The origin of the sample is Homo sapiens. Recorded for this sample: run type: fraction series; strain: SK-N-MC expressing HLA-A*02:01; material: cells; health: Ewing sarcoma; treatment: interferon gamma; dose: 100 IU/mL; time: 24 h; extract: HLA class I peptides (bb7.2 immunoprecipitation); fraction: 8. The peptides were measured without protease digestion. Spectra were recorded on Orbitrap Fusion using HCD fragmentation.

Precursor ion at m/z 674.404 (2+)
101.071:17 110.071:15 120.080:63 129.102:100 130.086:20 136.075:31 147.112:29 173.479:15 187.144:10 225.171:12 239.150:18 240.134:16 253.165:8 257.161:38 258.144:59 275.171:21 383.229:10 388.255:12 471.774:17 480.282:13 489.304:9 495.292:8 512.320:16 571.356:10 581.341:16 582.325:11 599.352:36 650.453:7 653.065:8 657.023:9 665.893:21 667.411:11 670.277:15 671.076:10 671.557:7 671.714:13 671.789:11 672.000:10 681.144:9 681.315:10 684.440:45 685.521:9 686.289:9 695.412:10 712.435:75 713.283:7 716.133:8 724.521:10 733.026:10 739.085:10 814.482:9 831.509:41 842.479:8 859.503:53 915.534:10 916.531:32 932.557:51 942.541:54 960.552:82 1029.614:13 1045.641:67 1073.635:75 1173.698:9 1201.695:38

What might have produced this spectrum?
RLIESLFTIQK (prob. 99%)

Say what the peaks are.
101.071 [imm. Q], 120.080 [imm. F], 129.102 [y1-H2O], 130.086 [y1-NH3], 147.112 [y1], 253.165 [b2-NH3], 257.161 [y2-H2O], 258.144 [y2-NH3], 275.171 [y2], 388.255 [y3], 471.774 [b8-H2O++], 489.304 [y4], 495.292 [b4-NH3], 512.320 [b4], 571.356 [a5], 581.341 [b5-H2O], 582.325 [b5-NH3], 599.352 [b5], 665.893 [p-NH3++], 684.440 [a6], 695.412 [b6-NH3], 712.435 [b6], 831.509 [a7], 842.479 [b7-NH3], 859.503 [b7], 932.557 [a8], 942.541 [b8-H2O], 960.552 [b8], 1045.641 [a9], 1073.635 [b9], 1173.698 [y10-H2O], 1201.695 [b10]

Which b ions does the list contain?
b4, b5, b6, b7, b8, b9 and b10.